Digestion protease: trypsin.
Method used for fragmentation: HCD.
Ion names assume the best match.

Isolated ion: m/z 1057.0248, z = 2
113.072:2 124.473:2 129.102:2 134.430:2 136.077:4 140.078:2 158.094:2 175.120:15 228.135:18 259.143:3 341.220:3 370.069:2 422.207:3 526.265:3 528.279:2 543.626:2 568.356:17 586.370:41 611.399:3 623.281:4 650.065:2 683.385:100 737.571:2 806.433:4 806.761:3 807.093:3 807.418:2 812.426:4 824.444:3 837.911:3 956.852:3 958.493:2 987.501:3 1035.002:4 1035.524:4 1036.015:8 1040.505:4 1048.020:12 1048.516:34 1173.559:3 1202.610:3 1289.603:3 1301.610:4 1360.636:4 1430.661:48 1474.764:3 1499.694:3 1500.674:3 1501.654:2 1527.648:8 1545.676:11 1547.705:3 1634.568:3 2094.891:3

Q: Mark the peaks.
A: 175.120 = y1 +R, 526.265 = y4 +SYT, 987.501 = y8, 1173.559 = y10 +DA, 1301.610 = y11 +Q, 1430.661 = y12 +E, 1545.676 = y13 +N[+0.9840], 228.135 = b2 +LN, 341.220 = b3 +I, 568.356 = b5 +AR, 683.385 = b6 +N[+0.9840], 812.426 = b7 +E, 1289.603 = b11, 1360.636 = b12 +A, 837.911 = b15++ +INS, 158.094 = y1-NH3, 259.143 = y2-NH3, 422.207 = y3-NH3, 623.281 = y5-NH3, 1040.505 = y9-H2O, 1048.020 = prec-H2O++, 1048.516 = prec-NH3++, 136.077 = immonium Y

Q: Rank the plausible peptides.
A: LNIARN[+0.9840]EQDAYAINSYTR 0.99

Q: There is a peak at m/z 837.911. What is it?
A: m/z 837.911 is assigned as b15++, that is, the first 15 residues (LNIARNEQDAYAINS), charge 2+.